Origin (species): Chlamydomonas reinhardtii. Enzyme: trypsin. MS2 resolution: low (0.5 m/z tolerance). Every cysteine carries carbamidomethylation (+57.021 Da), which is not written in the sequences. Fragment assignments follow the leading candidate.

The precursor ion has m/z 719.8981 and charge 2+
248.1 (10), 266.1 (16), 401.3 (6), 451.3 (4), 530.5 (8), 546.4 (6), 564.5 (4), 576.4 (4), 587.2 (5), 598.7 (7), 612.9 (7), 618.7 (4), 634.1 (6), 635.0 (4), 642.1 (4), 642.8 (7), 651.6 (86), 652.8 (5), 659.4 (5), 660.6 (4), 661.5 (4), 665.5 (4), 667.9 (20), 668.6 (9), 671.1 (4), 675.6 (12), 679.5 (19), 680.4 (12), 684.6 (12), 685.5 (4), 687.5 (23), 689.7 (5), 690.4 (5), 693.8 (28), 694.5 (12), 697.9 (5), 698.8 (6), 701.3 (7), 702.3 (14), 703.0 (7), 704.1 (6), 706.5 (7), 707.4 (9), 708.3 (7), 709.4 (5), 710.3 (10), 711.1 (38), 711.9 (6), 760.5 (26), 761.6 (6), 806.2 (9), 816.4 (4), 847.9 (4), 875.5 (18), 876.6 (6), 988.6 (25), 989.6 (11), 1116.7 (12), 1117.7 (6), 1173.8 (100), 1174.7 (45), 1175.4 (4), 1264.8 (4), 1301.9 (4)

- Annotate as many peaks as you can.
  401.3 → y3
530.5 → y4
659.4 → y5
760.5 → y6
875.5 → y7
988.6 → y8
1116.7 → y9
1173.8 → y10
1301.9 → y11
651.6 → y11++
266.1 → b2
451.3 → b4
564.5 → b5
679.5 → b6
1264.8 → b11
248.1 → b2-H2O
546.4 → b5-H2O
711.1 → prec-H2O++
761.6 → y6 iso1
876.6 → y7 iso1
989.6 → y8 iso1
1117.7 → y9 iso1
1174.7 → y10 iso1

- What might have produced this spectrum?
  HKGKLDTEELLR (very strong, 99%)

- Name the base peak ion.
  The m/z 1173.8 peak is y10, meaning the last 10 residues (GKLDTEELLR), charge 1+.

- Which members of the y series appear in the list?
  y3, y4, y5, y6, y7, y8, y9, y10 and y11.

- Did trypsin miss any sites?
  No cut occurred after K2 and K4, so the count is 2.